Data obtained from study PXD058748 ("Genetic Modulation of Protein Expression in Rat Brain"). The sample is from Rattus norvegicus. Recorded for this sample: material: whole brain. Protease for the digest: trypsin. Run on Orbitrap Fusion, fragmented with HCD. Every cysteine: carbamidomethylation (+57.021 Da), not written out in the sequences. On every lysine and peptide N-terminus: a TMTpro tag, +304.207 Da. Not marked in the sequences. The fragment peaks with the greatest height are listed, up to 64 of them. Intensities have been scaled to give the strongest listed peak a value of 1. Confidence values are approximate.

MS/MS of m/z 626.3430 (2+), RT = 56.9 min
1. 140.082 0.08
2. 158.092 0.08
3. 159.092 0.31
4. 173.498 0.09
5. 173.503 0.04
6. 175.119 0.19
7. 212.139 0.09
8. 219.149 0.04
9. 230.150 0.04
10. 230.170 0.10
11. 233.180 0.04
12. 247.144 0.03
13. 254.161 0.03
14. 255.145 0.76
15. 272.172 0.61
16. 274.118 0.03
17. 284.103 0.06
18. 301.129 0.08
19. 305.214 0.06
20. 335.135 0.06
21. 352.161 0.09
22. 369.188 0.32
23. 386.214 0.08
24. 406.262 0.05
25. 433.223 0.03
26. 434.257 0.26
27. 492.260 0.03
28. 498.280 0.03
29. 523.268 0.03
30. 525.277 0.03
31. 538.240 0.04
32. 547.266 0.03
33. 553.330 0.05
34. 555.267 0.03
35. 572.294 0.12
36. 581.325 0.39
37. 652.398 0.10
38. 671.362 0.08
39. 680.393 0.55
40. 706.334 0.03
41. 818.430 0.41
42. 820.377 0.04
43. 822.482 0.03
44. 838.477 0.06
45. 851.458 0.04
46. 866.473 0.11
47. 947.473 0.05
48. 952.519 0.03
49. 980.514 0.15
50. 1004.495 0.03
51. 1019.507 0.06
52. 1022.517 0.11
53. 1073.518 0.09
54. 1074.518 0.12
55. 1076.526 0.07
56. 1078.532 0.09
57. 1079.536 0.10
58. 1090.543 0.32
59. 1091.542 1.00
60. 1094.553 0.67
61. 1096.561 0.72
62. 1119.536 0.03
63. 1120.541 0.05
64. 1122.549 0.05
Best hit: EFVWNPR, 0.99
Chemical formula: C53[13C]7H87N13[15N]2O14
Precursor mass error: -1.4 ppm
Organism: Rattus norvegicus
Precursor neutral mass: 1250.671 Da
Matched peaks:
- 255.145: y2-NH3
- 272.172: y2
- 680.393: b3
- 818.430: y6
- 581.325: b2
- 369.188: y3-NH3
- 159.092: imm(W)
- 434.257: b1
- 175.119: y1
- 980.514: b5
- 572.294: y4
- 866.473: b4
- 652.398: a3
- 301.129: internal WN
- 386.214: y3
- 671.362: y5
- 158.092: y1-NH3
- 838.477: a4
- 305.214: cleaved tag
- 406.262: a1
- 553.330: a2
- 219.149: internal FV-CO
- 247.144: internal FV
- 547.266: internal FVWN
- 555.267: y4-NH3
- 433.223: internal FVW
- 254.161: y2-H2O
- 952.519: a5